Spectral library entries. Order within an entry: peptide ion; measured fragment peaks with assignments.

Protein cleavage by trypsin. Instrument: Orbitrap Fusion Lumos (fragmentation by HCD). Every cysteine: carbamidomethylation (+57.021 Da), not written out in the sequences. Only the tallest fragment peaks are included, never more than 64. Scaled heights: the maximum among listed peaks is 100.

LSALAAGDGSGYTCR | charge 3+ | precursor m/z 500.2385
129.103;35.4
130.087;13.0
136.076;27.1 Y immonium
147.114;29.0
157.134;7.9
173.129;8.9 a_2
175.120;10.6 y_1
178.231;7.7
183.113;7.7 b_2-H2O
185.129;7.6
186.125;19.6
187.145;22.1
193.098;7.0
201.124;11.9 b_2
204.135;83.0
217.137;11.8
254.152;19.5 b_3-H2O
256.168;9.4 internal-ALA
272.162;16.6 b_3
317.219;30.9
319.641;6.7 y_5-H2O++
325.188;6.6
330.166;6.2
335.151;9.2 y_2
341.709;8.4
343.200;10.6 internal-SALA
391.668;6.7 y_7-H2O++
414.236;6.3
436.199;56.1 y_3
456.297;14.3
490.807;9.9
491.310;14.6
491.803;10.4
513.210;8.8 y_10-H2O++
520.250;11.3
568.323;25.9
569.326;29.6
599.262;30.0 y_4
653.410;9.0
654.414;13.0
656.286;64.8 y_5
668.373;8.6
669.377;13.5
681.410;37.4
682.410;86.6
699.359;6.2
725.346;8.3
743.317;11.5 y_6
766.497;10.3
767.501;31.9
768.495;7.0
782.327;7.6 y_7-H2O
784.407;17.8
794.492;25.4
795.493;100.0
800.342;15.9 y_7
851.514;10.1
852.518;51.8
869.541;7.8
870.522;14.6
954.377;9.2 y_9-H2O
972.374;18.0
1025.407;10.4 y_10-H2O
1043.434;7.2 y_10
Confidence: near certain

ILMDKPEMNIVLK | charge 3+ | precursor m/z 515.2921
110.071;3.1
120.080;13.2
129.103;48.9 y_1-H2O
130.086;6.2 y_1-NH3
147.113;16.5 y_1
165.102;4.1
169.133;6.3
173.128;3.8
175.119;4.1
178.231;18.5
185.164;5.5
196.804;3.1
199.181;60.2 a_2
200.182;3.9
201.123;3.2
201.504;3.9
203.121;8.6
214.434;3.7
217.138;3.4
226.118;12.2
227.177;17.7 b_2
227.464;3.6
231.114;3.9
233.132;4.7
244.130;19.2 internal-DK
247.074;5.6 internal-MD
260.199;15.0 y_2
270.101;3.7
292.487;3.3
324.235;3.2
360.157;4.6 internal-LMD
375.169;5.6 internal-MDK
472.270;6.5 y_8++
472.348;5.4 y_4
484.751;19.0
487.303;4.7
488.849;4.4
504.075;4.1
505.661;3.9
505.759;17.0
532.269;5.0
536.319;25.0 y_9++
557.275;5.7
585.428;4.8
586.281;4.6
593.830;14.7 y_10++
630.692;4.0
641.369;5.3
659.352;85.1 y_11++
685.337;4.3
715.894;60.7 y_12++
847.492;5.5
927.474;4.5
943.532;100.0 y_8
958.519;4.5
959.441;6.8
1052.246;4.9
1071.615;5.3 y_9
1072.506;4.5 b_9
1171.581;5.9
1186.638;9.9
1364.096;4.1
1473.800;4.6
1501.887;4.4
Confidence: near certain